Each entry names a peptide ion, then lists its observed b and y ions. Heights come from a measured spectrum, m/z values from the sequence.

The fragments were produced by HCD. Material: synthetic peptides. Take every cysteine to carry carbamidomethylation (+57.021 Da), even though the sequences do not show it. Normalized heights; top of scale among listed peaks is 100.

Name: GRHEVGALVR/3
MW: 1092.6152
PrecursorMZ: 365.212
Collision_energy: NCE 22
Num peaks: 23
175.119 6 y1
176.098 5 b3(2+)
194.139 3 y3(2+)
214.130 3 b2
229.658 2 y4(2+)
240.619 42 b4(2+)
258.169 2 y5(2+)
274.187 13 y2
290.154 41 b5(2+)
307.703 3 y6(2+)
318.664 19 b6(2+)
351.189 21 b3
354.183 13 b7(2+)
387.271 23 y3
410.725 3 b8(2+)
458.309 14 y4
480.231 43 b4
515.330 100 y5
579.300 4 b5
614.398 11 y6
636.321 4 b6
707.358 3 b7
743.441 1 y7

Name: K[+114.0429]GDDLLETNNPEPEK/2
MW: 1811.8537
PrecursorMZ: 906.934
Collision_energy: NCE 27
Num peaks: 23
147.113 10 y1
300.167 14 b2
373.208 100 y3
415.194 17 b3
502.251 4 y4
530.221 22 b4
599.304 53 y5
643.305 44 b5
713.346 17 y6
756.389 50 b6
827.389 25 y7
885.431 35 b7
928.437 61 y8
986.479 12 b8
1057.480 96 y9
1100.522 11 b9
1170.564 73 y10
1214.565 23 b10
1283.648 29 y11
1398.675 18 y12
1440.660 25 b12
1513.702 16 y13
1570.723 17 y14

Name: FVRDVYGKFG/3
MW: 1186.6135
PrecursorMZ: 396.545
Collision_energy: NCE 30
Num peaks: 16
202.126 4 b3(2+)
223.108 50 y2
247.144 5 b2
259.640 63 b4(2+)
286.147 8 y5(2+)
351.203 17 y3
403.245 8 b3
408.224 57 y4
471.246 24 y8(2+)
483.264 22 b8(2+)
518.272 100 b4
520.780 39 y9(2+)
571.287 21 y5
617.341 51 b5
780.404 2 b6
837.425 2 b7

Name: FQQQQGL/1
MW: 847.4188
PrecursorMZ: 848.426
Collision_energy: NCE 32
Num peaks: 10
132.102 5 y1
189.123 18 y2
276.134 100 b2
317.182 20 y3
404.193 59 b3
445.241 9 y4
532.251 34 b4
573.299 7 y5
660.310 11 b5
717.331 4 b6

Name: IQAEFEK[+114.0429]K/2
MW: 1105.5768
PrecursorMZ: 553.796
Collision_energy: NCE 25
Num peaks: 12
147.113 5 y1
242.150 43 b2
313.187 9 b3
389.251 7 y2
442.230 3 b4
497.254 18 y7(2+)
518.293 4 y3
665.362 12 y4
718.341 3 b6
794.404 14 y5
865.441 100 y6
993.500 6 y7

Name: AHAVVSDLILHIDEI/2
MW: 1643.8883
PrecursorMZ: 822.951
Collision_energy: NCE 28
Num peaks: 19
209.103 100 b2
280.140 89 b3
379.209 61 b4
478.277 26 b5
578.827 35 b11(2+)
626.314 32 y5
635.369 12 b12(2+)
692.883 28 b13(2+)
739.398 17 y6
757.404 48 b14(2+)
787.433 17 y14(2+)
793.420 14 b8
852.483 10 y7
906.504 21 b9
1019.588 17 b10
1167.626 28 y10
1266.694 37 y11
1365.762 27 y12
1436.800 41 y13

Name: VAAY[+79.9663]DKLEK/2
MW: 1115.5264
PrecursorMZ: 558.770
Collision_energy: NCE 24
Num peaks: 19
147.113 9 y1
171.113 40 b2
242.150 7 b3
276.155 3 y2
389.239 3 y3
438.199 3 y6(2+)
473.718 78 y7(2+)
485.180 4 b4
485.718 2 b8(2+)
509.236 100 y8(2+)
517.334 7 y4
600.207 4 b5
632.361 9 y5
728.302 2 b6
841.386 4 b7
875.391 19 y6
946.428 81 y7
970.428 11 b8
1017.465 24 y8

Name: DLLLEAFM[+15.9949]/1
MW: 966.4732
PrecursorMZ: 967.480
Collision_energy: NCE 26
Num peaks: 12
166.053 52 y1
229.118 11 b2
313.122 94 y2
342.202 79 b3
384.159 73 y3
455.286 25 b4
513.201 64 y4
584.329 50 b5
626.285 30 y5
655.366 100 b6
739.370 12 y6
802.435 58 b7

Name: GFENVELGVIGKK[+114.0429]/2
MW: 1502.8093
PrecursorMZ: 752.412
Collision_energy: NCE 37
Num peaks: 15
205.097 30 b2
261.156 50 y1
334.140 12 b3
389.251 44 y2
446.272 100 y3
448.183 10 b4
547.251 11 b5
559.356 49 y4
658.425 11 y5
676.294 1 b6
715.446 35 y6
828.530 19 y7
957.573 15 y8
1056.641 4 y9
1170.684 3 y10

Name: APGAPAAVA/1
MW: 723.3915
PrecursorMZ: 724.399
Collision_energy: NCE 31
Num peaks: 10
169.097 28 b2
226.119 51 b3
260.160 7 y3
297.156 51 b4
394.208 27 b5
428.250 100 y5
465.246 40 b6
536.283 34 b7
635.351 30 b8
653.362 17 y8

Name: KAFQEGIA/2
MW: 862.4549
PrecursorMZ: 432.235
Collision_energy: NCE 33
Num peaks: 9
200.139 11 b2
203.139 11 y2
238.137 8 b4(2+)
302.658 17 b5(2+)
347.208 20 b3
475.266 40 b4
604.309 23 b5
661.330 100 b6
774.414 18 b7

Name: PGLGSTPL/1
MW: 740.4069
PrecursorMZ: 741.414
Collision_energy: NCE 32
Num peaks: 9
155.081 41 b2
229.155 100 y2
268.166 51 b3
325.187 94 b4
330.202 27 y3
412.219 39 b5
513.267 53 b6
587.340 7 y6
610.320 6 b7

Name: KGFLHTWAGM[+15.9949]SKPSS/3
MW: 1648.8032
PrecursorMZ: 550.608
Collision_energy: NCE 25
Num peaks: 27
106.050 18 y1
290.135 76 y3
292.171 18 b5(2+)
342.695 35 b6(2+)
355.163 18 y7(2+)
390.681 12 y8(2+)
435.735 59 b7(2+)
446.276 12 b4
471.253 76 b8(2+)
483.721 18 y9(2+)
499.764 12 b9(2+)
505.262 24 y5
534.245 35 y10(2+)
573.282 12 b10(2+)
583.335 47 b5
602.774 12 y11(2+)
616.798 6 b11(2+)
652.297 18 y6
680.845 41 b12(2+)
684.383 24 b6
709.319 76 y7
729.372 12 b13(2+)
732.851 12 y13(2+)
761.361 100 y14(2+)
780.356 82 y8
870.462 6 b7
966.435 18 y9